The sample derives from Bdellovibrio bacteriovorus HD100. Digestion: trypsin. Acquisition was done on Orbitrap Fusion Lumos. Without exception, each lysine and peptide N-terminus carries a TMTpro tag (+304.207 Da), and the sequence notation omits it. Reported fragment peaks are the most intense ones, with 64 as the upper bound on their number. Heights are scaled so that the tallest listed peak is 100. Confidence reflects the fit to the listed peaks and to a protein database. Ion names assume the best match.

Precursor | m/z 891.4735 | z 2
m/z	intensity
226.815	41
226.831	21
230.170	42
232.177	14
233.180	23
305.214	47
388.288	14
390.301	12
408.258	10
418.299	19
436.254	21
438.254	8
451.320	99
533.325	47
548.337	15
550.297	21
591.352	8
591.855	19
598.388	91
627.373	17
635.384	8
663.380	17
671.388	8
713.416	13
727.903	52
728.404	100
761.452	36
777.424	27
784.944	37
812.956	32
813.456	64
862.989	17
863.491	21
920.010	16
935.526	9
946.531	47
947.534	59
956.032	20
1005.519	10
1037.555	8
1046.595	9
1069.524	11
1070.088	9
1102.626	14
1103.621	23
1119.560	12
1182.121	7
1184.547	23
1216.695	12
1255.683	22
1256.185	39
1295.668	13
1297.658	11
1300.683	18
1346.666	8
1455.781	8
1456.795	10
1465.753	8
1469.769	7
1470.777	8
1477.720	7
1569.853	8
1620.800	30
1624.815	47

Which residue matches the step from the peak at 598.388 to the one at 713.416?
Gap: 115.028 | Match: aspartate (D) | Residue mass: 115.027

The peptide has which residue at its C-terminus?
Lysine, i.e. K.

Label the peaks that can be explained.
y1 451.320 | y2 598.388 | whole tag 305.214 | b4 777.424 | b7 1184.547 | b1 436.254 | b2 550.297 | b3 663.380 | y3 713.416 | y6 1119.560 | b6 1069.524 | a1 408.258 | y5 1005.519 | a3 635.384

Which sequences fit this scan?
MNLNYEDFK [99%]

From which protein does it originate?
Membrane-bound lytic murein transglycosylase D (mltD, Q6MNV5), residues 270 to 278.

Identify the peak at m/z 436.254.
The identity of the m/z 436.254 peak is b1: the first residue (M), charge 1+.